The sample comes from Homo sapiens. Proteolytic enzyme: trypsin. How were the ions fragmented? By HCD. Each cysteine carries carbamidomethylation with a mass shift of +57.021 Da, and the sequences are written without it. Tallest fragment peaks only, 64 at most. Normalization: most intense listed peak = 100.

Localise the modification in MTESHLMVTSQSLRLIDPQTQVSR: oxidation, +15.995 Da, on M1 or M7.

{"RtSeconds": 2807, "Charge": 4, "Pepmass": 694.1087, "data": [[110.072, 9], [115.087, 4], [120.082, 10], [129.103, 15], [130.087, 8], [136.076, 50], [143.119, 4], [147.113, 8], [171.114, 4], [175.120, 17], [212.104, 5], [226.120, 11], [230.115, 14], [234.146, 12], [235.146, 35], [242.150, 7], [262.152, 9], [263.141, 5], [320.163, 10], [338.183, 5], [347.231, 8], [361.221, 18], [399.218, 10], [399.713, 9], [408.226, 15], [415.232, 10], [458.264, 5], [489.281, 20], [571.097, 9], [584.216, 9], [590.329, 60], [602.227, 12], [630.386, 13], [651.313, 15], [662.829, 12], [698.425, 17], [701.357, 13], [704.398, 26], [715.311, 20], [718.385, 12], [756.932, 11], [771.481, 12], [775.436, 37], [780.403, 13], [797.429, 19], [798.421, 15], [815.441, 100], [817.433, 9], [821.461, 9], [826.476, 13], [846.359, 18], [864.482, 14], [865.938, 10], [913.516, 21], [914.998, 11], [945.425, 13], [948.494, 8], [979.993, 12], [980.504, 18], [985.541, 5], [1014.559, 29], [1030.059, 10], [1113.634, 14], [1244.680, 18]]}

Supporting ion data: b5 at 602.227, b6 at 715.311 and y18(2+) at 1030.059. Fit: M1, not M7. Site assignment: M1 (M[+15.9949]TESHLMVTSQSLRLIDPQTQVSR).

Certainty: 99%
Peak assignments: 110.072: imm(H); 175.120: y1; 212.104: QT-H2O internal; 226.120: PQ internal; 230.115: QT internal; 262.152: y2; 338.183: SHL internal; 361.221: y3; 399.218: y7-H2O(2+); 399.713: y7-NH3(2+); 408.226: y7(2+); 489.281: y4; 584.216: b5-H2O; 590.329: y5; 602.227: b5; 651.313: b6-CH4SO; 701.357: y6-NH3; 715.311: b6; 718.385: y6; 756.932: y13(2+); 797.429: y7-H2O; 798.421: y7-NH3; 815.441: y7; 846.359: b7; 864.482: y15(2+); 865.938: b15(2+); 914.998: y16(2+); 945.425: b8; 979.993: b17(2+); 980.504: b17(2+) M+1; 1030.059: y18(2+)